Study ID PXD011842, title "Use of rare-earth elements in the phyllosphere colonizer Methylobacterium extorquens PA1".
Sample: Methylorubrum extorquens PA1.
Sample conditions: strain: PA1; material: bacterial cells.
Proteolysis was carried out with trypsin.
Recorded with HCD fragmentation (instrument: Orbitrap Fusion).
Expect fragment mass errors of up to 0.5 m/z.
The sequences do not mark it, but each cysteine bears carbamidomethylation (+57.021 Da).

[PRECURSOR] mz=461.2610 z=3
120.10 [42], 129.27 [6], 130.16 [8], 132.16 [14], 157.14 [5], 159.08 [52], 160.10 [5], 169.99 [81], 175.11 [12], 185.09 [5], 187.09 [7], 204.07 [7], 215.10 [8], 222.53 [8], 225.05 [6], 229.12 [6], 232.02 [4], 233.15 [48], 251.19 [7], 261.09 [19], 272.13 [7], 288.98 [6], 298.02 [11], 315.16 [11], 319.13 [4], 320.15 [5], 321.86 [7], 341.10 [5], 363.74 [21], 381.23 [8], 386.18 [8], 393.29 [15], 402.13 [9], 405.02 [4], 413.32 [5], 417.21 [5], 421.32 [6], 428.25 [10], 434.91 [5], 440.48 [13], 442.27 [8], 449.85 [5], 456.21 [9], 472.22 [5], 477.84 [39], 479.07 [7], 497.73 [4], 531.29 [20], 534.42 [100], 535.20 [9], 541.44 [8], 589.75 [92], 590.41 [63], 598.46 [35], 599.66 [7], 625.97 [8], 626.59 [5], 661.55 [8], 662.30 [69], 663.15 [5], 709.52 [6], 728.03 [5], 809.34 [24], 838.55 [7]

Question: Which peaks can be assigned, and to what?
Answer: y1 (175.11), y2 (232.02), y4 (386.18), y7++ (363.74), y9++ (477.84), y10++ (534.42), y11++ (598.46), b2 (315.16), y1-H2O (157.14), b2-NH3 (298.02), b3 or y8++ (428.25), immonium W (159.08)

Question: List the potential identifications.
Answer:
1. WQIVEAIRPGGR, firm

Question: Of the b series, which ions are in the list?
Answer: b2.

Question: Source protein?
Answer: DUF1499 domain-containing protein (BK022_05085, A0A1S1PBY1), residues 179 to 190; it is shared, with other genes numbering 1.

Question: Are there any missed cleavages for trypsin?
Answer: Missed cleavages: none.